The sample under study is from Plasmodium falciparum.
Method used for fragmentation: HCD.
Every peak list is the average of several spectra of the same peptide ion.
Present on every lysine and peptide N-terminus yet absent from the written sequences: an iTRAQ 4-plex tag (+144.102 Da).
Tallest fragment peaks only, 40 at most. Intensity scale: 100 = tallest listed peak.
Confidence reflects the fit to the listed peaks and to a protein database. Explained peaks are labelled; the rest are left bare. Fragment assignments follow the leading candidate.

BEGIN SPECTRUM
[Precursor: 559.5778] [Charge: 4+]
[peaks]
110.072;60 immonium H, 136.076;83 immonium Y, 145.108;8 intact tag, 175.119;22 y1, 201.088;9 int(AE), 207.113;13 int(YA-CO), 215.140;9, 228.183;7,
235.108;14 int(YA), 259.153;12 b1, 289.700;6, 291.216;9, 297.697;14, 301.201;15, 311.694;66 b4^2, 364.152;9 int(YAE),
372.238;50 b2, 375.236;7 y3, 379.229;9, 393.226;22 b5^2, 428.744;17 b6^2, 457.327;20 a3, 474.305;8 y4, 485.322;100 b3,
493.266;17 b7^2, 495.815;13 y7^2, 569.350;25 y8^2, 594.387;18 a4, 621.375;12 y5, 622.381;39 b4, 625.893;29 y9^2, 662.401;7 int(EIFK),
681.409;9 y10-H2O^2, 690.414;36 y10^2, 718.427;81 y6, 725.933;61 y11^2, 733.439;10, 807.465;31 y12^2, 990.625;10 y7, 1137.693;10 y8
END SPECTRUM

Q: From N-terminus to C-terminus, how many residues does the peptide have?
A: Peptide length = 16 residues.

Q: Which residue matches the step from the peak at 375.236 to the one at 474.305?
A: They sit 99.069 apart, and that matches valine (V) (residue mass 99.068).

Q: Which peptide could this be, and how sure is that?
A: NLLHYAEIFKPFVSLR (99%)

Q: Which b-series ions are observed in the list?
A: b1, b2, b3, b4, b5, b6 and b7.

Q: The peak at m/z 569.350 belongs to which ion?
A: The ion at m/z 569.350 is y8^2, corresponding to the last 8 residues (FKPFVSLR), charge 2+.

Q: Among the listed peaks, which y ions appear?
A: y1, y3, y4, y5, y6, y7, y8, y9, y10, y11 and y12.